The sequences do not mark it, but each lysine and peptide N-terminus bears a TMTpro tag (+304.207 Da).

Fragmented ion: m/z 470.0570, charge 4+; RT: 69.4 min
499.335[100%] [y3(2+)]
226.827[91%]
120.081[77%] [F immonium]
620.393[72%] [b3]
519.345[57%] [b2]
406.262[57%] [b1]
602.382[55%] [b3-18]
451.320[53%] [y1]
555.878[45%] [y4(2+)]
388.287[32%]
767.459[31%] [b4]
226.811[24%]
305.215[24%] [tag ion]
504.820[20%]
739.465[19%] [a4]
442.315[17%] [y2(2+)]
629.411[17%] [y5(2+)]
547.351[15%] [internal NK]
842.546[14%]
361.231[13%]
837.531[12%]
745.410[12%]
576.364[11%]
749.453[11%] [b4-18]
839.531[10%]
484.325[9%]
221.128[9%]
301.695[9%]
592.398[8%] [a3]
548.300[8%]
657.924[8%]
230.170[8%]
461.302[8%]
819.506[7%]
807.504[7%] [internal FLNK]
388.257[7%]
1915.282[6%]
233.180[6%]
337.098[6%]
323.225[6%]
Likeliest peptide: TLTFLNKK
Match confidence: confident, 99%
Modified residues: only the fixed ones
Formula: C69[13C]21H152N14[15N]6O21
Monoisotopic mass: 1876.1968 Da
Precursor mass error: +1.1 ppm
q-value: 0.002
Protein match: Large ribosomal subunit protein uL22 (rplV, Q6MJ19)

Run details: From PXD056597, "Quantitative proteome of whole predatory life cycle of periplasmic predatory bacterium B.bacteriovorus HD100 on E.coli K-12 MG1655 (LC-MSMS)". The sample derives from Bdellovibrio bacteriovorus HD100. Recorded for this sample: strain: HD100 and K-12 MG1655; material: cell pellet; genotype: wild type; medium: Ca/HEPES buffer. The protein sample was treated with trypsin for digestion. Which instrument? Orbitrap Fusion Lumos.